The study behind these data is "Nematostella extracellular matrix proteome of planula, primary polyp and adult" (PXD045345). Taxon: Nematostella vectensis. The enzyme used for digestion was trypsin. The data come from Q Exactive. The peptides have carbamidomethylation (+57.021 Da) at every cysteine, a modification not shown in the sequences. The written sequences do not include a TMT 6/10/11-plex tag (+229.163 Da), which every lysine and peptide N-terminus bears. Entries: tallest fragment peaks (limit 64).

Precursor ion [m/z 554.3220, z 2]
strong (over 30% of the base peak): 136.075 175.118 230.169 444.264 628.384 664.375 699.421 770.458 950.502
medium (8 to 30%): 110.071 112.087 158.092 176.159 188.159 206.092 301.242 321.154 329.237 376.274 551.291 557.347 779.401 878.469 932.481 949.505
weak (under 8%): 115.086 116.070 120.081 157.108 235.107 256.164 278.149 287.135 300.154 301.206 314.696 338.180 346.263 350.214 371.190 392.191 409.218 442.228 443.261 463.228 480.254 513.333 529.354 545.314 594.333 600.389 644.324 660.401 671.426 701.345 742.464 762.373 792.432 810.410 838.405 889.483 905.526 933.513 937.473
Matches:
* VDLAAAYR: 99%
PTMs: only the fixed ones | Elemental formula: C47[13C]4H83N12[15N]O14 | Calculated mass: 1106.6287 Da | Explained intensity: 67% | Bond coverage: 7 of 7 | Protein: Class II aldolase/adducin N-terminal domain-containing protein (NEMVEDRAFT_v1g97774, A7RYC2) | Protein positions: 11-18 | Protein's organism: Nematostella vectensis | Neutral mass: 1106.629 Da | Residues the ladder does not order: none
Explained peaks:
mz,ion
112.09,imm(R-NH3)
136.08,imm(Y)
157.11,y(1)-H2O
158.09,y(1)-NH3
175.12,y(1)
230.17,tag ion
235.11,int AY
256.16,int LAA
300.15,int DLA
301.24,a(1)
321.15,y(2)-NH3
329.24,b(1)
338.18,y(2)
371.19,int DLAA
392.19,y(3)-NH3
409.22,y(3)
444.26,b(2)
463.23,y(4)-NH3
480.25,y(4)
529.35,a(3)
545.31,precursor-H2O 2+
551.29,y(5)
557.35,b(3)
600.39,a(4)
628.38,b(4)
664.38,y(6)
671.43,a(5)
699.42,b(5)
742.46,a(6)
762.37,y(7)-NH3
770.46,b(6)
779.40,y(7)
905.53,a(7)
933.51,b(7)